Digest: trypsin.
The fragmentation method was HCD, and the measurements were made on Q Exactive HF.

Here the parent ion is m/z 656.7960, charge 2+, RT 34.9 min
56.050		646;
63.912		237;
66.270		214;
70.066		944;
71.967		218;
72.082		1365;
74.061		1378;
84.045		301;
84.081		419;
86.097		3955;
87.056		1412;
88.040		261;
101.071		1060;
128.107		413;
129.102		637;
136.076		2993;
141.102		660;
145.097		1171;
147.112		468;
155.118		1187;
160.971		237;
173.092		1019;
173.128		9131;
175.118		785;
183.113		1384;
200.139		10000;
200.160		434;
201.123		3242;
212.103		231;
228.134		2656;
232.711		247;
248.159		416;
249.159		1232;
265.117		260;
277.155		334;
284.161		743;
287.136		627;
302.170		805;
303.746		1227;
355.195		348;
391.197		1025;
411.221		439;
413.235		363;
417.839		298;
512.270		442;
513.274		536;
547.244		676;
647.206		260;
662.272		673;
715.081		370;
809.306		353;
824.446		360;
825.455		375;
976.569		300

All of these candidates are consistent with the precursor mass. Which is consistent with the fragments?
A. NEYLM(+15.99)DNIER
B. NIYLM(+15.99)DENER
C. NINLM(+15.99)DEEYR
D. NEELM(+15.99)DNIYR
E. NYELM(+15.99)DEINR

B. Ion matches (b and y): 1 for A, 6 for B, 2 for C, 1 for D and 1 for E.

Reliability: confident
Peak annotations: y1 175.118, y4 547.244, y5 662.272, y6 809.306, b2 228.134, b3 391.197, y2-NH3 287.136, a1 87.056, a2 200.139, internal IY-CO 249.159, internal IY 277.155, immonium E-H2O 84.045, immonium L/I 86.097, immonium D 88.040, immonium Y 136.076